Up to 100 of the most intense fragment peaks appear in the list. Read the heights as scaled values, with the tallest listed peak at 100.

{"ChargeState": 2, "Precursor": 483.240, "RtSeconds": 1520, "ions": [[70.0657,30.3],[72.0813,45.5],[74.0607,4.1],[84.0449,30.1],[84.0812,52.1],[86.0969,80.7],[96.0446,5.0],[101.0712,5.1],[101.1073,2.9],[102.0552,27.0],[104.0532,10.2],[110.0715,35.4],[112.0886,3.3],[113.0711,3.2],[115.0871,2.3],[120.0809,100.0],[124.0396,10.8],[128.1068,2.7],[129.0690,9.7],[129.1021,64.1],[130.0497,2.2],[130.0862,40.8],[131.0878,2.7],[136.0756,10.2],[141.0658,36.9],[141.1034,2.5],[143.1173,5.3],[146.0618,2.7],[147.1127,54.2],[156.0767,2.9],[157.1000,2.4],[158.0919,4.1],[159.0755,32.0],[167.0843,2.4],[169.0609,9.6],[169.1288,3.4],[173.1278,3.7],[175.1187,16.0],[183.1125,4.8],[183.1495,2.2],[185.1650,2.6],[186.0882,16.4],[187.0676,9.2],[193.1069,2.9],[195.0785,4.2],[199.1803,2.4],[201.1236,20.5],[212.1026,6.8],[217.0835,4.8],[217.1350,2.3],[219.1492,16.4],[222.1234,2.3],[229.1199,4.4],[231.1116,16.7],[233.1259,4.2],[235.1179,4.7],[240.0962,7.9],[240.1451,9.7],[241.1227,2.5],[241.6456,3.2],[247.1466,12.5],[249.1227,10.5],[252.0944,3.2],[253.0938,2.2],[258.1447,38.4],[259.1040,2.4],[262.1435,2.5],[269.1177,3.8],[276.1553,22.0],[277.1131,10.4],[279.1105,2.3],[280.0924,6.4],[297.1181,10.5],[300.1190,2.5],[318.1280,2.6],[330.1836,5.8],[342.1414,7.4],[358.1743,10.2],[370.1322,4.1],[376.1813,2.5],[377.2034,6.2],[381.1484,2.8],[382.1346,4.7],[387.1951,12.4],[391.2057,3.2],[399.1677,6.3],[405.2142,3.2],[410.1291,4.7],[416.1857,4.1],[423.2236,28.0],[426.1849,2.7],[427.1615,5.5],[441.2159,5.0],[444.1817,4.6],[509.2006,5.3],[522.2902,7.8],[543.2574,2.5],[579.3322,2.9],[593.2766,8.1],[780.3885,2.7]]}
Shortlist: {"GE(-18.01)QFVFEK": "90%"}
Modifications: dehydration on E2 | Chemical formula: C46H64N10O13 | Monoisotopic mass: 964.4654 Da | Bonds covered: 6 of 7 | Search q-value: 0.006 | From protein: Beta-crystallin B2 (Crybb2, P62696) | Observed mass: 964.465 Da | Residues whose order the peaks leave open: G1-E2
Fragment matches: 72.0813 imm(V), 84.0449 imm(E-H2O), 84.0812 imm(K-NH3), 101.0712 imm(Q), 101.1073 imm(K), 102.0552 imm(E), 120.0809 imm(F), 129.1021 y1-H2O, 130.0862 y1-NH3, 131.0878 y1-NH3 iso1, 141.0658 a2, 147.1127 y1, 169.0609 b2, 258.1447 y2-H2O, 276.1553 y2, 279.1105 b3-H2O, 280.0924 b3-NH3, 297.1181 b3, 405.2142 y3-H2O, 423.2236 y3, 427.1615 b4-NH3, 444.1817 b4, 522.2902 y4, 543.2574 b5, 780.3885 y6-NH3

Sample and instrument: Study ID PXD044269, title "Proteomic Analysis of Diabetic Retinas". The analysed material came from Mus musculus. Conditions of this sample: strain: C57BL/6J; material: retina; extract: global proteome (no glycan enrichment). Digest: trypsin. Instrument = LTQ Orbitrap Velos; fragmentation = HCD.